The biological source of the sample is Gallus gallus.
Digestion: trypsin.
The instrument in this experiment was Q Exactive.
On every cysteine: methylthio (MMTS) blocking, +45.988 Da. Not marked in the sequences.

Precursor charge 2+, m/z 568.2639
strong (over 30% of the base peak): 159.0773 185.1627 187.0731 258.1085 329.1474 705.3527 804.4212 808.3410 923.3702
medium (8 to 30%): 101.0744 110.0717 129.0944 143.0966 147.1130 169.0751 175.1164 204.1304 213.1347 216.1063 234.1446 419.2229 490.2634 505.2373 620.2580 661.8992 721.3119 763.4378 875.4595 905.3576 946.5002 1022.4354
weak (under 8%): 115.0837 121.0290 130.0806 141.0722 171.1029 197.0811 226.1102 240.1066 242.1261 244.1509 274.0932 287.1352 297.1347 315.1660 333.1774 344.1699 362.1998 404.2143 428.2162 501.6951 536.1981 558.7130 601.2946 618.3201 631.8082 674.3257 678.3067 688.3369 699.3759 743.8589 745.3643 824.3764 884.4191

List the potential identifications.
IVDSTDSNER
Reliability: 99%

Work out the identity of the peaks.
175.1164 (y1), 505.2373 (y4), 620.2580 (y5), 721.3119 (y6), 808.3410 (y7), 923.3702 (y8), 1022.4354 (y9), 287.1352 (y2-NH3), 905.3576 (y8-H2O), 185.1627 (a2)
Probable second peptide in the scan: DAAAVSQAGQSK, 2+, precursor 566.78. Ions: 147.1130 (y1), 234.1446 (y2), 258.1085 (b3), 329.1474 (b4), 362.1998 (y3), 419.2229 (y4), 428.2162 (b5), 490.2634 (y5), 618.3201 (y6), 705.3527 (y7), 804.4212 (y8), 875.4595 (y9)